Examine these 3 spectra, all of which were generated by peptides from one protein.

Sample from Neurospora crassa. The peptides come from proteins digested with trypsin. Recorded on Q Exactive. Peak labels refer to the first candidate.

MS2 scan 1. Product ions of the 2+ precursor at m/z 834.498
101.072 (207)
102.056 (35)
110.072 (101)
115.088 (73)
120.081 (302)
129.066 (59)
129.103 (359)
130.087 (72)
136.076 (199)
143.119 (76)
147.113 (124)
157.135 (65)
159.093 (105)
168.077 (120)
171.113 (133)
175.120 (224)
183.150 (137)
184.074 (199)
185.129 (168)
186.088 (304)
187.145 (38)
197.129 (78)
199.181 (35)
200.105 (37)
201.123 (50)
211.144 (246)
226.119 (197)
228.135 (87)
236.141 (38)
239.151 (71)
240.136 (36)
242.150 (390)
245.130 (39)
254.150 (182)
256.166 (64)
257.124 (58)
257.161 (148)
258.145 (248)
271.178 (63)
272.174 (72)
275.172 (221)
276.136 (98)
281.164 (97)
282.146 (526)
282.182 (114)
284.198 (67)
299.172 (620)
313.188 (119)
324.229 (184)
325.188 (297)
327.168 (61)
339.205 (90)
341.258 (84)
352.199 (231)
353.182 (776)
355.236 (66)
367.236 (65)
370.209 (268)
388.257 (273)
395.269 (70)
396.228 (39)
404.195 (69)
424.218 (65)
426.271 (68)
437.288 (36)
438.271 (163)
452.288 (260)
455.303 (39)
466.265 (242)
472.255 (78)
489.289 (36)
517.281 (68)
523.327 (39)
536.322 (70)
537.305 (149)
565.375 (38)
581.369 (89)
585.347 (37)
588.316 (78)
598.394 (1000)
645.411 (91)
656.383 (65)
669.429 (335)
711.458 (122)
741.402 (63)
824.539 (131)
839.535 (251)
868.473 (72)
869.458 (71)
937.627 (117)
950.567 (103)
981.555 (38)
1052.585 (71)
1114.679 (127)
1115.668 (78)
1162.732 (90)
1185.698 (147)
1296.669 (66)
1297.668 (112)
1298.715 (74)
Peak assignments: 101.072 [a1], 120.081 [immonium F], 129.103 [y1-18], 130.087 [y1-17], 143.119 [int. GL-28], 147.113 [y1], 157.135 [int. LA-28], 168.077 [b2-18], 171.113 [int. GL], 183.150 [int. PL-28], 185.129 [int. LA], 186.088 [b2], 211.144 [int. PL], 242.150 [int. LQ], 256.166 [int. ALA], 257.161 [y2-18], 258.145 [y2-17], 271.178 [a3], 275.172 [y2], 276.136 [int. FQ], 281.164 [b3-18], 282.146 [b3-17], 282.182 [int. IAP], 299.172 [b3], 324.229 [int. PLL], 339.205 [int. GIAP], 352.199 [b4-18], 353.182 [b4-17], 355.236 [int. LLQ], 370.209 [b4], 388.257 [y3], 395.269 [int. IAPL], 404.195 [int. AFQG], 452.288 [int. PLLQ], 466.265 [b5-17], 536.322 [b6-18], 537.305 [b6-17], 581.369 [y5-17], 598.394 [y5], 669.429 [y6], 839.535 [y8], 868.473 [b9-18], 869.458 [b9-17], 950.567 [y9-17], 981.555 [b10-18], 1052.585 [b11-18], 1185.698 [y11]
What it could be: {"QGLALAFQGIAPLLQK": "firm"}

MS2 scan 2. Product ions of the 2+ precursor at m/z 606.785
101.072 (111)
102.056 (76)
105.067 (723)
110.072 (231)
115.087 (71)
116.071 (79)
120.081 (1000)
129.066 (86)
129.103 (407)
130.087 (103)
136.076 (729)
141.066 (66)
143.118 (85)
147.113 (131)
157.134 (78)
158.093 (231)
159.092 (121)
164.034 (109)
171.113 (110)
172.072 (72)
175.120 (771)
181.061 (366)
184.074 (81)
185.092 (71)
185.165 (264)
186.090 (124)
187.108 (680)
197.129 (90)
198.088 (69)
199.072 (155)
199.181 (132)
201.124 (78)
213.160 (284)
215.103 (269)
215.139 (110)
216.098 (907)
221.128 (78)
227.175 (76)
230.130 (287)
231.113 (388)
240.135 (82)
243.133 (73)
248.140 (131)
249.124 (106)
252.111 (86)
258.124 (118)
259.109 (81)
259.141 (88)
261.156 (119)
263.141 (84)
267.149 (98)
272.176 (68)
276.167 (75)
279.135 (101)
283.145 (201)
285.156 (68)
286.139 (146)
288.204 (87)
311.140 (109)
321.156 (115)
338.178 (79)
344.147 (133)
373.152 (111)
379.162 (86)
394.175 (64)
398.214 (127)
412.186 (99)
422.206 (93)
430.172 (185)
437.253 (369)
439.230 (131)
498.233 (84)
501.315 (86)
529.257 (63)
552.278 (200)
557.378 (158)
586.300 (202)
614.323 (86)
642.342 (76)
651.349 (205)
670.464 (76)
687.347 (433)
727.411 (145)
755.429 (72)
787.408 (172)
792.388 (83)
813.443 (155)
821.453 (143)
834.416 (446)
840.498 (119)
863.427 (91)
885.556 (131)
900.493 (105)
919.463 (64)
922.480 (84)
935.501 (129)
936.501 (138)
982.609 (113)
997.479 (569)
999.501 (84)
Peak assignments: 101.072 [immonium Q], 120.081 [immonium F], 136.076 [immonium Y], 158.093 [y1-17], 175.120 [y1], 198.088 [b2-18], 199.072 [b2-17], 216.098 [b2], 259.141 [y2-17], 276.167 [y2], 379.162 [b3], 394.175 [int. YFT-18], 412.186 [int. YFT], 422.206 [y3-17], 439.230 [y3], 586.300 [y4], 687.347 [y5], 834.416 [y6], 997.479 [y7]
What it could be: {"SQYFTFYTR": "firm"}

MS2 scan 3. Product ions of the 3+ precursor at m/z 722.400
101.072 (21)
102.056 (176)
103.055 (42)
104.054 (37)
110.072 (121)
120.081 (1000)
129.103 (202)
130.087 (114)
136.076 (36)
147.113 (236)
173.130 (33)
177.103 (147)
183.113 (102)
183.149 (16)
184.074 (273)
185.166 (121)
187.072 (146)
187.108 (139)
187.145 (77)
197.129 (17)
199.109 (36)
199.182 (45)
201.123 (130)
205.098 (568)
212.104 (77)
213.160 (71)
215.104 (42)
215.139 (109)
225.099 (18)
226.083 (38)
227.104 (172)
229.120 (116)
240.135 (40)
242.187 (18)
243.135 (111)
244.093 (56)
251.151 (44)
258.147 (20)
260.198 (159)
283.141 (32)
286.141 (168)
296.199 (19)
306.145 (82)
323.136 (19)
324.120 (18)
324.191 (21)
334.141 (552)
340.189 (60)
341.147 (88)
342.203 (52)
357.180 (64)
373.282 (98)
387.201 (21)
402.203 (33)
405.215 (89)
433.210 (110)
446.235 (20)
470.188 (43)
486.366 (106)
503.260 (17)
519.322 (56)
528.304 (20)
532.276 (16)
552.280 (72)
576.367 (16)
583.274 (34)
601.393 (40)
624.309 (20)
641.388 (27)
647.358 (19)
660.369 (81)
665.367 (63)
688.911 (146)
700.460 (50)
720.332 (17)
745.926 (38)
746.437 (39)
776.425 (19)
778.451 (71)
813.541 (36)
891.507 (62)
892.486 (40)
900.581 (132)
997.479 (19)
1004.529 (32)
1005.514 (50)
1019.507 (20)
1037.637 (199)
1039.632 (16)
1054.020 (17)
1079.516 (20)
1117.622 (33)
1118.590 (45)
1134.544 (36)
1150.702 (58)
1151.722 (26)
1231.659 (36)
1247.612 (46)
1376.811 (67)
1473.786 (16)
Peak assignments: 102.056 [immonium E], 110.072 [immonium H], 120.081 [immonium F], 129.103 [y1-18], 130.087 [y1-17], 147.113 [y1], 173.130 [int. SL-28], 177.103 [a2], 183.113 [int. SL-18], 185.166 [int. VI-28], 187.072 [int. GE], 187.108 [int. VD-28], 187.145 [y3(2+)], 199.109 [int. PE-28], 201.123 [int. SL], 205.098 [b2], 212.104 [int. NP], 213.160 [int. VI], 215.104 [int. VD], 215.139 [int. IE-28], 225.099 [int. HS], 226.083 [int. EN-18], 227.104 [int. PE], 229.120 [int. EV], 242.187 [y2-18], 243.135 [int. IE], 244.093 [int. EN], 251.151 [int. IH], 260.198 [y2], 286.141 [int. GEV], 306.145 [a3], 323.136 [int. ENP-18], 324.191 [int. EVI-18], 334.141 [b3], 340.189 [int. PEI], 341.147 [int. ENP], 342.203 [int. EVI], 357.180 [int. IEN], 373.282 [y3], 405.215 [a4], 433.210 [b4], 470.188 [int. ENPE], 486.366 [y4], 519.322 [y9(2+)], 601.393 [y5], 624.309 [b11-18(2+)], 688.911 [y12(2+)], 700.460 [y6], 745.926 [y13(2+)], 813.541 [y7], 900.581 [y8], 997.479 [b9-18], 1037.637 [y9], 1247.612 [b11-18], 1376.811 [y12]
What it could be: {"FGEVIENPEIHSLVDILLK": "firm"}

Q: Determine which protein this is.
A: eIF-2-alpha kinase activator GCN1 (NCU05803, Q7S5P0).